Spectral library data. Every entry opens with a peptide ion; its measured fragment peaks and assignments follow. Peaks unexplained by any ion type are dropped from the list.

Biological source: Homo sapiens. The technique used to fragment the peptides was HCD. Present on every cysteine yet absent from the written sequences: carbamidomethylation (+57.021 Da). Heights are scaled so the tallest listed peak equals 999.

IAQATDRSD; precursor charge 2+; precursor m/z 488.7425
134.046 20 y1
157.135 309 a2
185.130 310 b2
200.105 131 int(AQ)
297.132 50 y5²⁺
313.189 194 b3
377.181 149 y3
384.224 25 b4
387.676 653 y7-H2O²⁺
396.681 35 y7²⁺
432.201 39 y8²⁺
492.209 151 y4
593.259 453 y5
646.280 48 y6-H2O
664.295 999 y6
774.344 96 y7-H2O
775.326 323 y7-NH3
792.356 530 y7
845.382 32 y8-H2O
863.392 584 y8
Probability: 0.99

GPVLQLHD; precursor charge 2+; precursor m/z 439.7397
110.071 224 immonium H
127.087 796 a2
155.081 999 b2
156.087 36 b2 13C
169.133 154 int(PV-CO)
185.165 44 int(VL-CO)
197.128 72 int(PV)
213.159 34 int(VL)
223.157 39 int(LH-CO)
226.155 203 a3
236.139 24 b3-H2O
242.150 109 int(LQ)
251.150 170 int(LH)
253.093 86 y2-H2O
254.150 312 b3
271.103 888 y2
339.239 73 a4
341.218 112 int(VLQ)
355.233 46 int(LQL)
366.176 31 y3-H2O
367.232 40 b4
379.208 71 int(QLH)
384.187 375 y3
411.229 166 y7²⁺
454.300 29 int(VLQL)
492.293 133 int(LQLH)
494.235 148 y4-H2O
495.220 190 y4-NH3
512.245 221 y4
607.319 37 y5-H2O
625.330 945 y5
706.390 27 y6-H2O
724.397 520 y6
Probability: 0.99